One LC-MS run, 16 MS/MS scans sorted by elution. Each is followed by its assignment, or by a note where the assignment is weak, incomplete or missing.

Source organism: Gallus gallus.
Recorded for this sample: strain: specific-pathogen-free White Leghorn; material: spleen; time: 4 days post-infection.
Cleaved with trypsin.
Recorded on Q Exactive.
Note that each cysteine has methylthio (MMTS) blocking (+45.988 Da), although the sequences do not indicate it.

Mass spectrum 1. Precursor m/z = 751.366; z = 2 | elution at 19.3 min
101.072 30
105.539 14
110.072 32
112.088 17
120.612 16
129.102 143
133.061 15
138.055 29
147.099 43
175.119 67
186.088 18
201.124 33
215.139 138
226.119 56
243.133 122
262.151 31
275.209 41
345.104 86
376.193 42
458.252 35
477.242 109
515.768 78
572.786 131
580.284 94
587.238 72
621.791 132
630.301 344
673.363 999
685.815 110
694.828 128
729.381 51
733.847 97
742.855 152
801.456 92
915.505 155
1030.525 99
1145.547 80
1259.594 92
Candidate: LENN[Deamidated]DNKPVTNSR
Assignment confidence: medium
Not ruled out: LEN[Deamidated]NDNKPVTNSR, very low
Too few site-determining ions to place the modification firmly.
Peak labels, assuming the first:
112.09	imm R-NH3
175.12	y1
201.12	int VT
215.14	a2
243.13	b2
262.15	y2
345.10	int NN[Deamidated]D
376.19	y3
458.25	y8²⁺
477.24	y4
515.77	y9²⁺
587.24	b5
621.79	y11-NH3²⁺
630.30	y11²⁺
673.36	y6
685.82	y12-H2O²⁺
694.83	y12²⁺
742.86	parent-NH3²⁺
801.46	y7
915.51	y8
1030.53	y9
1145.55	y10
1259.59	y11

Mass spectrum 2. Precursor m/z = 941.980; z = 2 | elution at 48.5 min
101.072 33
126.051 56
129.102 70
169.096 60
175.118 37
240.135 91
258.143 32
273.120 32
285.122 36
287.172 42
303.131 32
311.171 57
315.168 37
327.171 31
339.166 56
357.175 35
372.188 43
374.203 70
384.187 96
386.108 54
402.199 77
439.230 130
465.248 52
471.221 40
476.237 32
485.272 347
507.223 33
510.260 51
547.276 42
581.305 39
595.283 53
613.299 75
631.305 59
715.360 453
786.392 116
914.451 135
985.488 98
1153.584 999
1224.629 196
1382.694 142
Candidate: VSTGGVSAAPAAGAAPAAAEEK
Assignment confidence: fairly high
Mods: none
Peak labels:
129.10	y1-H2O
169.10	b2-H2O
240.14	int AAP
258.14	y2-H2O
303.13	int STGG
311.17	int AAPA
315.17	int TGGV
327.17	b4-H2O
374.20	a5
384.19	b5-H2O
402.20	b5
439.23	int PAAGAA
476.24	y4
547.28	y5
715.36	y7
786.39	y8
914.45	y10
985.49	y11
1153.58	y13
1224.63	y14
1382.69	y16

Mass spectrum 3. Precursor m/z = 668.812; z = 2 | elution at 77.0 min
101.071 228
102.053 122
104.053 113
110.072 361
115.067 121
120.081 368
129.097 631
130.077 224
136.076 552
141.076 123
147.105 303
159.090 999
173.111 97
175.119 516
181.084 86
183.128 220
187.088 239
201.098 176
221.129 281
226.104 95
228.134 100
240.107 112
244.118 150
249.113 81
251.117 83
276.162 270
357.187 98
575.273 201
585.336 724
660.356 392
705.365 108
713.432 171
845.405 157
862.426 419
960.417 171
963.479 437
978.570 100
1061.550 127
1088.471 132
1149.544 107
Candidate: GEWTCKPLAER picked at isotope +1
Assignment confidence: high
Mods: only the fixed ones
Peak labels:
159.09	imm W
175.12	y1
357.19	y3-H2O
575.27	y9²⁺
585.34	y5
713.43	y6
845.41	y7-NH3
862.43	y7
963.48	y8
1149.54	y9

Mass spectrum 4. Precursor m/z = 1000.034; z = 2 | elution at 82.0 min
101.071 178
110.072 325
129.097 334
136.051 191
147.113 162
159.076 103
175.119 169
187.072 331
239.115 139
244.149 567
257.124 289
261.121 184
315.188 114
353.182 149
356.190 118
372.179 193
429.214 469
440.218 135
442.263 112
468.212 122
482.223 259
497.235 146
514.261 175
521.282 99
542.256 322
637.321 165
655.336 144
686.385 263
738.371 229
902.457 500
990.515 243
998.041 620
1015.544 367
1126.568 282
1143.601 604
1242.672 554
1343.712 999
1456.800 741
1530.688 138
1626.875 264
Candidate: DAGQGLLTVQITDQEGKPK picked at isotope +1
Assignment confidence: high
Mods: none
Peak labels:
101.07	imm Q
147.11	y1
159.08	a2
187.07	b2
257.12	int AGQ
356.19	int GQGL
442.26	int LTVQ
514.26	a6
542.26	b6
637.32	b7-H2O
655.34	b7
686.39	y6
738.37	b8-H2O
902.46	y8
990.52	parent-H2O²⁺
1015.54	y9
1126.57	y10-NH3
1143.60	y10
1242.67	y11
1343.71	y12
1456.80	y13

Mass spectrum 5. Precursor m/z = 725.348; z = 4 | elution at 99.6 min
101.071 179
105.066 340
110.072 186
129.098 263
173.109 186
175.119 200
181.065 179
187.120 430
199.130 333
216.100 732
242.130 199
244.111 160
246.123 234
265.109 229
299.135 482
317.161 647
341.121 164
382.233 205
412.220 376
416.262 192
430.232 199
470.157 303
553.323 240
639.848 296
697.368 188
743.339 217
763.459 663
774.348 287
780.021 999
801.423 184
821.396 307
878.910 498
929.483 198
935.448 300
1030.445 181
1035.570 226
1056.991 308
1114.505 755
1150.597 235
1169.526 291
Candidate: SQTLIQN[Deamidated]GGEIDCVDKDGNTPLHVAAR
Assignment confidence: fairly high
Mods: deamidation on N7
Peak labels:
101.07	imm Q
110.07	imm H
175.12	y1
216.10	b2
299.14	b3-H2O
382.23	y7²⁺
412.22	b4-H2O
416.26	y4
430.23	b4
553.32	y5
639.85	y12²⁺
697.37	y13²⁺
743.34	y21³⁺
763.46	y7
821.40	y15²⁺
878.91	y16²⁺
935.45	y17²⁺
1035.57	y10
1056.99	y20²⁺
1114.51	y21²⁺
1150.60	y11
1169.53	y22-H2O²⁺

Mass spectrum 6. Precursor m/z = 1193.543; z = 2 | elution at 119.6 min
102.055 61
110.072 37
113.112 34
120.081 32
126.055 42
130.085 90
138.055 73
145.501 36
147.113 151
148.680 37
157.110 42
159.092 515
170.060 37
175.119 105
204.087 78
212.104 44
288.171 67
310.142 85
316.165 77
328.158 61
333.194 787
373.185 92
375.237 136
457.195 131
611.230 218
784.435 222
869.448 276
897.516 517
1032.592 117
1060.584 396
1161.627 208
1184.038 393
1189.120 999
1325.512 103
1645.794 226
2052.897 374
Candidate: RSEIINAIYEPTEEECEWK picked at isotope +1
Assignment confidence: fairly high
Mods: only the fixed ones
Peak labels:
102.06	imm E
130.09	y1-NH3
147.11	y1
159.09	imm W
316.17	y2-NH3
333.19	y2
373.19	b3
457.20	int EPTE
611.23	y4
784.44	b7
897.52	b8
1032.59	a9
1060.58	b9
1184.04	parent-H2O²⁺
1325.51	y10
1645.79	b14
2052.90	b17

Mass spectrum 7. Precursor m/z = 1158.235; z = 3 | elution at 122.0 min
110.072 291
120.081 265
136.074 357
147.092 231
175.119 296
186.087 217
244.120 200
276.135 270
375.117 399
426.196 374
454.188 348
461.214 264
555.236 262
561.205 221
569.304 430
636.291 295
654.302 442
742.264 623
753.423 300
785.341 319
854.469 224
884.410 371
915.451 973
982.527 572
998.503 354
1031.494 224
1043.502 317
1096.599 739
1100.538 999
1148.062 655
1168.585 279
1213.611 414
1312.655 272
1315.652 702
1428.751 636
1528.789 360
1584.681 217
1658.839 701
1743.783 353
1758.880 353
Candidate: FGSYLGYSVGAGHFLTPSSTEVIGGAPQQEQTGK picked at isotope +2
Assignment confidence: low
Peak labels:
110.07	imm H
120.08	imm F
136.07	imm Y
186.09	int GAG
915.45	y8
1031.49	b10
1043.50	y10
1100.54	y11
1148.06	y22-NH3²⁺
1213.61	y12

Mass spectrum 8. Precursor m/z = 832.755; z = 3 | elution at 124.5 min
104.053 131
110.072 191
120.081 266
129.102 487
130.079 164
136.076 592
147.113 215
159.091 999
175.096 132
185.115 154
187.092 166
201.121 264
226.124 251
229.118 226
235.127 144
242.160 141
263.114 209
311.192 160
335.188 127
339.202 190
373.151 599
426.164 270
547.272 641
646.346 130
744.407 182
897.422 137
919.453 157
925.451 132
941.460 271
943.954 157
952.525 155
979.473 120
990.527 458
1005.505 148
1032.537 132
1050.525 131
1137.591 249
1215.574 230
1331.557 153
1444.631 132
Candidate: GEWIKPGAIVIDCGINHVPDSTK picked at isotope +1
Assignment confidence: fairly high
Mods: only the fixed ones
Peak labels:
110.07	imm H
129.10	y1-H2O
147.11	y1
159.09	imm W
201.12	int ID-CO
229.12	int ID
335.19	y3
339.20	int PGAI
373.15	b3
547.27	y5
646.35	y6
925.45	b17²⁺
941.46	y18²⁺
952.53	b9
1005.51	y19²⁺
1050.53	y10-NH3
1331.56	y12
1444.63	y13

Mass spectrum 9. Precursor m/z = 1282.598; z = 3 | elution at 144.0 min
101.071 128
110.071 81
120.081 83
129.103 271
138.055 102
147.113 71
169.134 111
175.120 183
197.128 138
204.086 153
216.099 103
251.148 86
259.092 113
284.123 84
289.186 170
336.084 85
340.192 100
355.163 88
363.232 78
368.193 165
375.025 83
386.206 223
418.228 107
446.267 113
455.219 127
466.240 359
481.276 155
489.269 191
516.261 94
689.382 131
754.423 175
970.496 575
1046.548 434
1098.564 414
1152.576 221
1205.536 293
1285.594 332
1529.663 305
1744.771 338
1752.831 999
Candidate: LGNTISSLFGGGGHTPEAGEN[Deamidated]LTDSVQEEEESLAEAAK
Assignment confidence: low
Not ruled out: LGNTISSLFGGGGHTPEAGENLTDSVQ[Deamidated]EEEESLAEAAK, very low; LGNTISSLFGGGGHTPEAGENLTDSVQEEEESLAEAAK picked at isotope +1, very low
A deamidated peptide is hard to tell from a heavier isotope of the unmodified one.
Peak labels, assuming the first:
101.07	imm Q
110.07	imm H
120.08	imm F
129.10	y1-H2O
147.11	y1
289.19	y3
355.16	int PEAG
368.19	b4-H2O
386.21	b4
418.23	y4
481.28	b5-H2O
489.27	y5
689.38	y7
1205.54	y11

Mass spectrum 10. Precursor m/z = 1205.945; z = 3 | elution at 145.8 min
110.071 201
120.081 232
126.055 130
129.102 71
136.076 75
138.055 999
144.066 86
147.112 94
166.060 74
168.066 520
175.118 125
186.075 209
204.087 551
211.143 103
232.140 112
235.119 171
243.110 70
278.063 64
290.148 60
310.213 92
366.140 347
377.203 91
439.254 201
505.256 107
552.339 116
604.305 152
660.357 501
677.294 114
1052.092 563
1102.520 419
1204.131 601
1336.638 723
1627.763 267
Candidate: QCIVSHPVNPPYFVPLVEIVPHPETDPSVTEK picked at isotope +2
Assignment confidence: low
Peak labels:
110.07	imm H
120.08	imm F
129.10	y1-H2O
136.08	imm Y
147.11	y1
278.06	b2
310.21	int VPL
377.20	y3
439.25	int PLVE
552.34	int PLVEI
660.36	y6
1102.52	y10
1336.64	y12
1627.76	b14

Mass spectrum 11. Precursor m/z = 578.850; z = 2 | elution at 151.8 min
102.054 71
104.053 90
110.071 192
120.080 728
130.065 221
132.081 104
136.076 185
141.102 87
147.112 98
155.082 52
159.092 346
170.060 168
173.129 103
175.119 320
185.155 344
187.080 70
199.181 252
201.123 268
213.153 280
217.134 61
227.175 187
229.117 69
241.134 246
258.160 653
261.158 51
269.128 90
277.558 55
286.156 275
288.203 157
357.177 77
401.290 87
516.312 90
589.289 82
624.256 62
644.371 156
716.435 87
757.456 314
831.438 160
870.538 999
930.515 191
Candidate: WVLLQDILR picked at isotope +1
Assignment confidence: high
Mods: none
Peak labels:
159.09	imm W
175.12	y1
199.18	int LL-CO
201.12	int DI-CO
227.18	int LL
229.12	int DI
258.16	a2
286.16	b2
288.20	y2
357.18	int LQD
401.29	y3
516.31	y4
644.37	y5
757.46	y6
870.54	y7

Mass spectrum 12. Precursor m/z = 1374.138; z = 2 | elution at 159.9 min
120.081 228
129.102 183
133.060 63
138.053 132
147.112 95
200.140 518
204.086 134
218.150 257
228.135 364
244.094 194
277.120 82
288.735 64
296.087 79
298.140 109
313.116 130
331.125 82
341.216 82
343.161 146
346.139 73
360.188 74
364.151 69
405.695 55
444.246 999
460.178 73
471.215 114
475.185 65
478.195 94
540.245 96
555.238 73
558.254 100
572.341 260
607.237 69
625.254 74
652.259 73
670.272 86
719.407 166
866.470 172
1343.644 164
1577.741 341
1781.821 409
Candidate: NIDQSEFEGFSFFNSEFFKPEAK picked at isotope +3
Assignment confidence: high
Mods: none
Peak labels:
120.08	imm F
129.10	y1-H2O
147.11	y1
200.14	a2
218.15	y2
228.14	b2
244.09	int DQ
298.14	int PEA
313.12	int DQS-H2O
331.13	int DQS
343.16	b3
346.14	int SEF-H2O
364.15	int SEF
444.25	y4
471.22	b4
478.20	int FNSE
540.25	b5-H2O
558.25	b5
572.34	y5
670.27	b6-NH3
719.41	y6
866.47	y7
1343.64	y11
1577.74	y13
1781.82	y15

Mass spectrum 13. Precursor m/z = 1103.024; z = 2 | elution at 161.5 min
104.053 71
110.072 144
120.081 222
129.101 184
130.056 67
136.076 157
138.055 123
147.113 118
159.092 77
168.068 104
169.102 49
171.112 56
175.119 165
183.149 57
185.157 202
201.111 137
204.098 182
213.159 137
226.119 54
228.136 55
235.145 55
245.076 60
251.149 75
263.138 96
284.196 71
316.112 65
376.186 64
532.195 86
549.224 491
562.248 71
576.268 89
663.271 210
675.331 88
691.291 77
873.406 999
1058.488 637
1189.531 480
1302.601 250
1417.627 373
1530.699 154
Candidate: VLAEDFLDIMGQPINPQCR
Assignment confidence: high
Mods: only the fixed ones
Peak labels:
104.05	imm M
120.08	imm F
175.12	y1
213.16	b2
226.12	int QP
245.08	int ED
284.20	b3
316.11	int AED
376.19	int DFL
532.20	y4-NH3
549.22	y4
663.27	y5
675.33	b6
873.41	y7
1058.49	y9
1189.53	y10
1302.60	y11
1417.63	y12
1530.70	y13

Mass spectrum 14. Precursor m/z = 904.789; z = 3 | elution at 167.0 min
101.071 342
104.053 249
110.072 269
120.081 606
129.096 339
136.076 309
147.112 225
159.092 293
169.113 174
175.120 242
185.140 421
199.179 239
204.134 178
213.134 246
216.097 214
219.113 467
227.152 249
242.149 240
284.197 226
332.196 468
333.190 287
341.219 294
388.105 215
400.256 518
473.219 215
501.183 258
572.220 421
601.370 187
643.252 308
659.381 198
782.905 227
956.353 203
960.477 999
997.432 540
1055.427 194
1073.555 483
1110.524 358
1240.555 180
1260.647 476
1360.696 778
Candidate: VLQLFQPSELQSMVIGNTNYDWK picked at isotope +2
Assignment confidence: medium
Not ruled out: VLQLFQPSELQ[Deamidated]SMVIGNTNYDWK picked at isotope +1, very low
A deamidated peptide is hard to tell from a heavier isotope of the unmodified one.
Peak labels, assuming the first:
101.07	imm Q
104.05	imm M
120.08	imm F
136.08	imm Y
147.11	y1
159.09	imm W
216.10	y3-NH3²⁺
333.19	y2
341.22	b3
601.37	b5
997.43	y8
1110.52	y9

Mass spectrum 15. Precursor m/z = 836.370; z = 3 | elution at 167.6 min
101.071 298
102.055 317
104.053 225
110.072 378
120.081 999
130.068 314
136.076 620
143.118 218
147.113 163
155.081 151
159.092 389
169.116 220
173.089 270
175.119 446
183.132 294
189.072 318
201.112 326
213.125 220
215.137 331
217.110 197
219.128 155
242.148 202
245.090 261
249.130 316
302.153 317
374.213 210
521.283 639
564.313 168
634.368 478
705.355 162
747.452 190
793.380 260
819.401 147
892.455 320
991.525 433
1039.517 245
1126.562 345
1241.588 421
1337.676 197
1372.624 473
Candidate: FCLEGMEESGSEGLDELIFAQR picked at isotope +1
Assignment confidence: fairly high
Mods: only the fixed ones
Peak labels:
101.07	imm Q
102.06	imm E
104.05	imm M
120.08	imm F
175.12	y1
374.21	y3
521.28	y4
634.37	y5
747.45	y6
991.53	y8

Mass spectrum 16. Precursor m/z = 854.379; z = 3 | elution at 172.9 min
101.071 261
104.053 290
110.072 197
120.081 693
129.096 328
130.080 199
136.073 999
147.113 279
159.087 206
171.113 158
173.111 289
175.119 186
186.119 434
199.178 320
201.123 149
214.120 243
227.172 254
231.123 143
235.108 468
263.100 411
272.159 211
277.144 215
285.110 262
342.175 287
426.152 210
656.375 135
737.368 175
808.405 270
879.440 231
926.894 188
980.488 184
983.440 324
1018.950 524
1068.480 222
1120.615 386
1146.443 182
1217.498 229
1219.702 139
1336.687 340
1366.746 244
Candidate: LCYVALDFEQEMATAASSSSLEK plus a sodium ion in place of a proton (+21.982 Da), site not determined
Assignment confidence: low
Peak labels:
101.07	imm Q
104.05	imm M
120.08	imm F
147.11	y1
186.12	y3-H2O²⁺
426.15	b3
737.37	y7
808.41	y8
879.44	y9
926.89	y17²⁺
980.49	y10
983.44	y18²⁺
1018.95	y19²⁺
1068.48	y20²⁺